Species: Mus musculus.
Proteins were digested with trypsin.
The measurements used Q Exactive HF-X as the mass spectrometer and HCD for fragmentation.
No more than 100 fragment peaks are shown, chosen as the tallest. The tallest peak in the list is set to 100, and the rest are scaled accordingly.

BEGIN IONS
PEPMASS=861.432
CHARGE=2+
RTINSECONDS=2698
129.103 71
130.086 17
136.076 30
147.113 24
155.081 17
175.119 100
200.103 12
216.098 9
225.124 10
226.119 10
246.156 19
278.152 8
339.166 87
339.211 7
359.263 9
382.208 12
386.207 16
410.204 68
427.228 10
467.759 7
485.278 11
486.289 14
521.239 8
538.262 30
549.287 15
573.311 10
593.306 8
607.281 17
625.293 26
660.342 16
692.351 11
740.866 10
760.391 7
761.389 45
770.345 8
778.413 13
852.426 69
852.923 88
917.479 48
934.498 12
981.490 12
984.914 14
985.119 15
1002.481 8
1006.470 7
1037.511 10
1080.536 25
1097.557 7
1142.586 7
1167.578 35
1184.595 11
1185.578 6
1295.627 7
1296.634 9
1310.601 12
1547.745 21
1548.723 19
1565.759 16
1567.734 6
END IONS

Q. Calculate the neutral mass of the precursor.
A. First m/z − 1.00728, then × 2: 1720.849 Da.

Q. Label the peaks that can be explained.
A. 175.119: y1 | 778.413: y7 | 934.498: y9 | 467.759: y9++ | 1097.557: y10 | 549.287: y10++ | 1184.595: y11 | 692.351: y13++ | 225.124: b2 | 339.166: b3 | 410.204: b4 | 538.262: b5 | 625.293: b6 | 1547.745: b15 | 573.311: y5-NH3 | 660.342: y6-NH3 | 761.389: y7-NH3 | 917.479: y9-NH3 | 1080.536: y10-NH3 | 1167.578: y11-NH3 | 1295.627: y12-NH3 | 740.866: y14-NH3++ | 521.239: b5-NH3 | 607.281: b6-H2O | 770.345: b7-H2O | 382.208: a4 | 852.426: p-H2O++ | 852.923: p-NH3++ | 200.103: int(AQ) | 216.098: int(QS) | 427.228: int(LNAQ) | 136.076: Imm-Y | 1296.634: y12-NH3 isotope

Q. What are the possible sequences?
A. [Gln->pyro-Glu]-QLNAQSYGVTSSTARR, confident, 99%

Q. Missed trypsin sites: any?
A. Missed after R15; count 1.

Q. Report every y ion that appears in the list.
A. y1, y7, y9, y10, y11 and y13.

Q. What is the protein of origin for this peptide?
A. Nuclear pore complex protein Nup153 (Nup153, E9Q3G8), residues 296 to 311.

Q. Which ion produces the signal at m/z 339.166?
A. For m/z 339.166, the assignment is b3: the first 3 residues (QLN), charge 1+.